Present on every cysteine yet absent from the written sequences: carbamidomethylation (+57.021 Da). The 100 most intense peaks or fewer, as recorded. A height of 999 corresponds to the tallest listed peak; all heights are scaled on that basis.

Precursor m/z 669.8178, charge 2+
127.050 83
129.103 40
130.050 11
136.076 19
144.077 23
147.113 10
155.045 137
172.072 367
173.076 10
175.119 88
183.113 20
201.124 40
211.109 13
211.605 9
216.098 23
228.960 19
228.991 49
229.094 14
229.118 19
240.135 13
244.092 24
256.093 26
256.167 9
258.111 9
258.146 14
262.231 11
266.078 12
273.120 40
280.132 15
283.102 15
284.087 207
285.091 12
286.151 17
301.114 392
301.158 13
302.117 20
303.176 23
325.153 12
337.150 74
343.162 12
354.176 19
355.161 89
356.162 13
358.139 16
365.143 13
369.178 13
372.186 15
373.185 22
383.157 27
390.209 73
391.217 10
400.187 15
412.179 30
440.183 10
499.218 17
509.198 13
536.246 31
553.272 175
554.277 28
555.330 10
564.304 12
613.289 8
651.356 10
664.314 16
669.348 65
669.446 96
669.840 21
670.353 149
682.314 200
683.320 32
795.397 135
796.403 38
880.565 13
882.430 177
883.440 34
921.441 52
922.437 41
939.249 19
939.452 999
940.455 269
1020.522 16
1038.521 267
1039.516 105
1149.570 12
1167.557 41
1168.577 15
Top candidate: GNEVGSLEYSQR
Est. probability: 99%
PTMs: none
Formula: C55H87N17O22
Theoretical neutral mass: 1337.6212 Da
Error: -0.1 ppm
Bonds covered: 10 of 11
Fragment assignments:
175.119 → y1
303.176 → y2
390.209 → y3
553.272 → y4
682.314 → y5
795.397 → y6
882.430 → y7
939.452 → y8
1038.521 → y9
1167.557 → y10
172.072 → b2
301.114 → b3
286.151 → y2-NH3
373.185 → y3-NH3
536.246 → y4-NH3
921.441 → y8-H2O
155.045 → b2-NH3
283.102 → b3-H2O
284.087 → b3-NH3
383.157 → b4-NH3
144.077 → a2
273.120 → a3
183.113 → internal SL-H2O
201.124 → internal SL
211.109 → internal EV-H2O
216.098 → internal SQ
229.118 → internal EV
240.135 → internal GSL-H2O
244.092 → internal NE
258.146 → internal GSL
325.153 → internal NEV-H2O
343.162 → internal NEV
136.076 → Y immonium
173.076 → b2 13C
285.091 → b3-NH3 13C
302.117 → b3 13C
554.277 → y4 13C
683.320 → y5 13C
796.403 → y6 13C
883.440 → y7 13C
922.437 → y8-H2O 13C
940.455 → y8 13C
1039.516 → y9 13C

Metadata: Recorded for this sample: organism: Metallosphaera javensis and Candidatus Micrarchaeota ARM-1; material: whole cells; treatment: co-culture with symbiont ARM-1. Digest: trypsin. Spectra were recorded on Orbitrap Exploris 480 using HCD fragmentation.